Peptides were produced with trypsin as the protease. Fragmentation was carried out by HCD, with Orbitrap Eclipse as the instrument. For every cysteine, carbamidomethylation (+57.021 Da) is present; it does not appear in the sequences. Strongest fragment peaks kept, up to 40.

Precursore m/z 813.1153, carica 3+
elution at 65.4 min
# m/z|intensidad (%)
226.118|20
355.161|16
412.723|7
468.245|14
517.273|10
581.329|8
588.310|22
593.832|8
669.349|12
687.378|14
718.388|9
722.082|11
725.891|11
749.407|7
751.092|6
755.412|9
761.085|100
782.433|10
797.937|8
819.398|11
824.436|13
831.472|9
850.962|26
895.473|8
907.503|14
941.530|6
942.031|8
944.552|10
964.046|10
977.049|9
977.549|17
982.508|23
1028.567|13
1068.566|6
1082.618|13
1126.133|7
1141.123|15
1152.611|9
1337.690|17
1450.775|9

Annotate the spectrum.
761.085	y23³⁺
850.962	y18²⁺
982.508	y11
588.310	y7
226.118	int. PQ
1337.690	y15
355.161	int. PQE
1141.123	y23²⁺
468.245	int. PQEI
687.378	y8
907.503	y19²⁺
824.436	y9
1028.567	y21²⁺
669.349	y15²⁺
725.891	y16²⁺
517.273	y6
782.433	y17²⁺
964.046	y20²⁺
1152.611	y13
718.388	int. PQEIIH
1450.775	y16
581.329	int. PQEII
895.473	y10
412.723	y9²⁺

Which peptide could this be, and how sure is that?
GVPQEIIHLIGQGISAHVAGAAGNK
Estimated confidence: high
Competing matches: none in contention